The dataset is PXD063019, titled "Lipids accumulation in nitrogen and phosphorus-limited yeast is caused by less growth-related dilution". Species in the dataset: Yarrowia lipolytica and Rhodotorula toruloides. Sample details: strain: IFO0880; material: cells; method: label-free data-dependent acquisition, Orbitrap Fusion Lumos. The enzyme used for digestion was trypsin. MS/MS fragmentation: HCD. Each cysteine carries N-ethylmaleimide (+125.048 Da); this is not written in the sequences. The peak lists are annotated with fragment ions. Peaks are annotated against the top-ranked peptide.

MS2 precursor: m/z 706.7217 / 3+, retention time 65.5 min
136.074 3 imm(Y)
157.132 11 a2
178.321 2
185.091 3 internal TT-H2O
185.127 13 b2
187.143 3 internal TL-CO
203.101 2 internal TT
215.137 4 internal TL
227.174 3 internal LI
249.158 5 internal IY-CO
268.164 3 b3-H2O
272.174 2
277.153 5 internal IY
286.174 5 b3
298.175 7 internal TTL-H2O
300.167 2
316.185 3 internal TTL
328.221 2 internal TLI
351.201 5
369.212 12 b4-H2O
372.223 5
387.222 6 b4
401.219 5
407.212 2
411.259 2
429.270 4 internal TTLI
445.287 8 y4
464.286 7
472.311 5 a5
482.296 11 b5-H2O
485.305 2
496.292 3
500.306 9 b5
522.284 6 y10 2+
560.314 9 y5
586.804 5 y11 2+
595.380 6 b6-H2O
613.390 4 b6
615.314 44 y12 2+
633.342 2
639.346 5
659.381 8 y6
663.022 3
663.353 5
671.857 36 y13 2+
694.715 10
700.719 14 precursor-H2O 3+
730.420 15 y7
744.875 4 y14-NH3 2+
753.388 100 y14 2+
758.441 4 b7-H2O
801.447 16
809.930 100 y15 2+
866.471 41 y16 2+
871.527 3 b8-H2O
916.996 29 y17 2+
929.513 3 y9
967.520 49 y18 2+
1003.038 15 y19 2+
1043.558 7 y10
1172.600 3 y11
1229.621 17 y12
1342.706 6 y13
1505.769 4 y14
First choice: LATTLIYLGENQAAVDAARK (confident)
Precursor error: -2.3 ppm
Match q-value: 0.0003
Precursor neutral mass: 2117.143 Da